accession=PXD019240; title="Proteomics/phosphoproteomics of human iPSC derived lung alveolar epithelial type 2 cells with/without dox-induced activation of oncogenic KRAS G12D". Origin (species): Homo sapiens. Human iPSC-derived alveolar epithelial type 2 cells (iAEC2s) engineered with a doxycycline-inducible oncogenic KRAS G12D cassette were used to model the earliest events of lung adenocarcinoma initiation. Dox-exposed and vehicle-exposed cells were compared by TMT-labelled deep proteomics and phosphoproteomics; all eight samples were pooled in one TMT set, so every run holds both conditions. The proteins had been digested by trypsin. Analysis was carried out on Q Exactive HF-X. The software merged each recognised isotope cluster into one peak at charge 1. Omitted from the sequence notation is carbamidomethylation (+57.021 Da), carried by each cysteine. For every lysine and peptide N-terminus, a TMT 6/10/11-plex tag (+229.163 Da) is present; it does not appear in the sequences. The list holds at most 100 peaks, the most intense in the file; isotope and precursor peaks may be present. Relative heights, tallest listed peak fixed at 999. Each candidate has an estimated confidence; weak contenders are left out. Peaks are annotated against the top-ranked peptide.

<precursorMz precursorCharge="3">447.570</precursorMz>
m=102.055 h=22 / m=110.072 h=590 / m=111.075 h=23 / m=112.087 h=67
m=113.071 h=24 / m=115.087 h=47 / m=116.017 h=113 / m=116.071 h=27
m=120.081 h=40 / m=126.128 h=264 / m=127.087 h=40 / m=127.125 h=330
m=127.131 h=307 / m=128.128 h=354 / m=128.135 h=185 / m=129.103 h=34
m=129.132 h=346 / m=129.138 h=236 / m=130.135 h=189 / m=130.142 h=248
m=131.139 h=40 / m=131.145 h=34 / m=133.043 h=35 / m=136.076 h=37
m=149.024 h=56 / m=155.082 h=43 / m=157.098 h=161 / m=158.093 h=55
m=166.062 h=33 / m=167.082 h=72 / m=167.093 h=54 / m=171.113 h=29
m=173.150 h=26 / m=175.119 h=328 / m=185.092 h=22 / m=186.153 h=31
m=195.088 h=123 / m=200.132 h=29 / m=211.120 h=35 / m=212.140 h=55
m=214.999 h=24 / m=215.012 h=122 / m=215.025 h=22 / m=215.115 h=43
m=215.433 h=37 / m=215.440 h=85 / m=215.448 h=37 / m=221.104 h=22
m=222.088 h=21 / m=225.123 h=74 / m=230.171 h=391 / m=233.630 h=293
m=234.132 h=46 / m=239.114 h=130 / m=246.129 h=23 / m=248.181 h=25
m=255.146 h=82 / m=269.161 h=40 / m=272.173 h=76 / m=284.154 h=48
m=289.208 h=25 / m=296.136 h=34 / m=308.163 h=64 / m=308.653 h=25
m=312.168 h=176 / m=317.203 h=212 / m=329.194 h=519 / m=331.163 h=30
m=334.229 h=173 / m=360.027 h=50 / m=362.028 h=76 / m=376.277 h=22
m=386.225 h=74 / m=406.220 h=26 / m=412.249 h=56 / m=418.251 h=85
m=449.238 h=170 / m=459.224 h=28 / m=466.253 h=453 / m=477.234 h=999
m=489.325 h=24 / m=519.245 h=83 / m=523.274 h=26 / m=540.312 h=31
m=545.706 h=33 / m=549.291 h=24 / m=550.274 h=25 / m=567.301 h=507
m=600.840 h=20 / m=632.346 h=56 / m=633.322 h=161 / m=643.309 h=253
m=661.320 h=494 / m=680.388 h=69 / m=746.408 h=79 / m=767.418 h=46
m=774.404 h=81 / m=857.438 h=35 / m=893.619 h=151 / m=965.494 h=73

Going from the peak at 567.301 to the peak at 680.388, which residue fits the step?
The separation is 113.087, consistent with leucine or isoleucine (L/I) at residue mass 113.084.

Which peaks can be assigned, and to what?
175.119 (y1 +R), 272.173 (y2 +P), 329.194 (y3 +G), 466.253 (y4 +H), 233.630 (y4^2), 567.301 (y5 +T), 284.154 (y5^2), 680.388 (y6 +I), 767.418 (y7 +S), 317.203 (b1 +S), 477.234 (b2 +C), 661.320 (b4 +PS), 774.404 (b5 +I), 158.093 (y1-NH3), 255.146 (y2-NH3), 312.168 (y3-NH3), 549.291 (y5-H2O), 550.274 (y5-NH3), 459.224 (b2-H2O), 643.309 (b4-H2O), 857.438 (b6-H2O), 289.208 (a1), 449.238 (a2), 633.322 (a4), 746.408 (a5), 127.087 (int. GP-CO), 155.082 (int. GP), 157.098 (int. PS-CO), 167.082 (int. PS-H2O), 167.093 (int. HG-CO), 185.092 (int. PS), 195.088 (int. HG), 211.120 (int. TH-CO), 221.104 (int. TH-H2O), 239.114 (int. TH), 296.136 (int. THG), 110.072 (immonium H), 112.087 (immonium R-NH3), 133.043 (immonium C(cam)), 230.171 (whole tag), 126.128 (tag reporter), 127.125 (tag reporter), 127.131 (tag reporter), 128.128 (tag reporter), 128.135 (tag reporter), 129.132 (tag reporter), 129.138 (tag reporter), 130.135 (tag reporter), 130.142 (tag reporter), 131.139 (tag reporter), 131.145 (tag reporter), 111.075 (immonium H 13C), 234.132 (y4^2 13C)

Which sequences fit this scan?
SCPSITHGPR (confidence 0.99)

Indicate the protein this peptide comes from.
FERM domain-containing protein 5 (FRMD5, Q7Z6J6), residues 351 to 360.